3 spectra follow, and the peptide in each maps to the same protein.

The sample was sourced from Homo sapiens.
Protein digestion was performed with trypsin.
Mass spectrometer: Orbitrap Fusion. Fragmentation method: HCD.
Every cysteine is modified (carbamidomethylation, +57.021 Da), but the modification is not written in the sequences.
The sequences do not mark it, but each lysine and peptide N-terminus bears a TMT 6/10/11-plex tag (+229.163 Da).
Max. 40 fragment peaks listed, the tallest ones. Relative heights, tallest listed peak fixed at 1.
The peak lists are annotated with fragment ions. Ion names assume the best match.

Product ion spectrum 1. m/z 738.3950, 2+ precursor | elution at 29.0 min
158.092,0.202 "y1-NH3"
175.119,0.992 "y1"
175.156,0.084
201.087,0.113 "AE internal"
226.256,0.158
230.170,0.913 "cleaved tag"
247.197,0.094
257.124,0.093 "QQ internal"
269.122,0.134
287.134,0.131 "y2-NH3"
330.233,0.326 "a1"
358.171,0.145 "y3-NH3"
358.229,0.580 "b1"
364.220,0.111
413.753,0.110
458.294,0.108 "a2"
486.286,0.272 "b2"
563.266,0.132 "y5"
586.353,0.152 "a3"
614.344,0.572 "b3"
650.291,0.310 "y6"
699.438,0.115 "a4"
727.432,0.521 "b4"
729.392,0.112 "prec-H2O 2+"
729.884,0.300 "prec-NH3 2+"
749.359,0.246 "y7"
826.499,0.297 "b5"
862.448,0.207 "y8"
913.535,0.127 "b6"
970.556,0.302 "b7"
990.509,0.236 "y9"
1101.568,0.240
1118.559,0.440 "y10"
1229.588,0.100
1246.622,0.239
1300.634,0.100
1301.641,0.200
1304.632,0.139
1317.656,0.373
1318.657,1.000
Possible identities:
  QQQLVSGMAER 99%

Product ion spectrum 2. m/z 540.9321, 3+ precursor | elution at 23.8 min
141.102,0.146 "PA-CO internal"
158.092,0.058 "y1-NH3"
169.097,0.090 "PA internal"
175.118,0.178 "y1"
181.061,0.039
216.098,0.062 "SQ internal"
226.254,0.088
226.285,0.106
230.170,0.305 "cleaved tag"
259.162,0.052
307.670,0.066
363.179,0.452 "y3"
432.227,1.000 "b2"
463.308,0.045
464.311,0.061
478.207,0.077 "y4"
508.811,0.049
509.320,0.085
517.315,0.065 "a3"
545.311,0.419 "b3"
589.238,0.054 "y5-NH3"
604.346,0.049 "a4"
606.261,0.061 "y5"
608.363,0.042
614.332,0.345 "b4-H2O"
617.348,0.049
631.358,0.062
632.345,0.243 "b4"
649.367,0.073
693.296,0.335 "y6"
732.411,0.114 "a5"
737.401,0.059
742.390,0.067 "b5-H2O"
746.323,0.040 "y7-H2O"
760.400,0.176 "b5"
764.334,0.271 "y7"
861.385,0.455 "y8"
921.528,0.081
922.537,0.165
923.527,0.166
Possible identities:
  SDISQPASQDGMR 99%

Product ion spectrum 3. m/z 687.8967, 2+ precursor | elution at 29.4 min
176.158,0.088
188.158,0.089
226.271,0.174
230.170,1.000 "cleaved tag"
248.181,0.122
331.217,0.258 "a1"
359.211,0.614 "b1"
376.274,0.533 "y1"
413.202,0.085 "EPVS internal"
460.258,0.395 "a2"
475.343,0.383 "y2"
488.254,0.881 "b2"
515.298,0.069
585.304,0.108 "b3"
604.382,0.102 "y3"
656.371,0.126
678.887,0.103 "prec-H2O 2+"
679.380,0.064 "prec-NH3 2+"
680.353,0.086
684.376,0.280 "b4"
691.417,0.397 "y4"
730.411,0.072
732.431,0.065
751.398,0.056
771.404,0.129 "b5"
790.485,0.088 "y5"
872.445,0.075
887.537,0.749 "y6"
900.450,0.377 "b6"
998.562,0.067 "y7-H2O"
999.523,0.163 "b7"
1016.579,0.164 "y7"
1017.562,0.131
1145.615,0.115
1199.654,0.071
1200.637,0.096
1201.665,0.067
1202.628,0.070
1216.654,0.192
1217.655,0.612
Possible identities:
  EEPVSEVK 99%

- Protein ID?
  Formin-binding protein 4 (FNBP4, Q8N3X1).

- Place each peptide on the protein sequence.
  EEPVSEVK (349-356), SDISQPASQDGMR (435-447), QQQLVSGMAER (983-993).

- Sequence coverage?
  Of the 1017 residues in the protein, the peptides cover 32, or 3%.